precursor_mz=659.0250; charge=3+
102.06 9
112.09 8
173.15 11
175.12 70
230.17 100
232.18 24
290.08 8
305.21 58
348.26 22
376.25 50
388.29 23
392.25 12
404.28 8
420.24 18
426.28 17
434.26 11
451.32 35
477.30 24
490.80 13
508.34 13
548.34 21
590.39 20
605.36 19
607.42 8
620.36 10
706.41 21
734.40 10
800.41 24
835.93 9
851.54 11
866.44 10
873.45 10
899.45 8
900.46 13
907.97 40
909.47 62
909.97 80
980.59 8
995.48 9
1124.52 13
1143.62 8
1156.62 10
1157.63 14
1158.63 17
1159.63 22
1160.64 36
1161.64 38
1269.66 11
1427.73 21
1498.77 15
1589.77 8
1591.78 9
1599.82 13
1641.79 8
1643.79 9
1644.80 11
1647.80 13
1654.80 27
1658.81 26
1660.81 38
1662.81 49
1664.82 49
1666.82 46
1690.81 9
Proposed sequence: [+304.2071]-ATAGTC[+57.0215]EEMIK[+304.2071]R
Confidence: 0.50
Could also be: [+304.2071]-ATAGTC[+57.0215]EEMLK[+304.2071]R, 0.50
I/L variants: identical fragment masses.
Assignments (best match): 102.06 (imm. E), 112.09 (imm. R-NH3), 175.12 (y1+), 305.21 (tag ion), 348.26 (a1+), 376.25 (b1+), 426.28 (y4++), 477.30 (b2+), 490.80 (y5++), 548.34 (b3+), 590.39 (y2-NH3+), 605.36 (b4+), 607.42 (y2+), 706.41 (b5+), 800.41 (y11++), 851.54 (y4+), 866.44 (b6+), 980.59 (y5+), 995.48 (b7+), 1124.52 (b8+), 1269.66 (y7+), 1427.73 (y9+), 1498.77 (y10+), 1599.82 (y11+)

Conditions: Sample: Arabidopsis thaliana. Sample conditions: material: seedlings; medium: MS solid medium. Digestion of the proteins employed trypsin. Spectra from Q Exactive HF, fragmentation method HCD.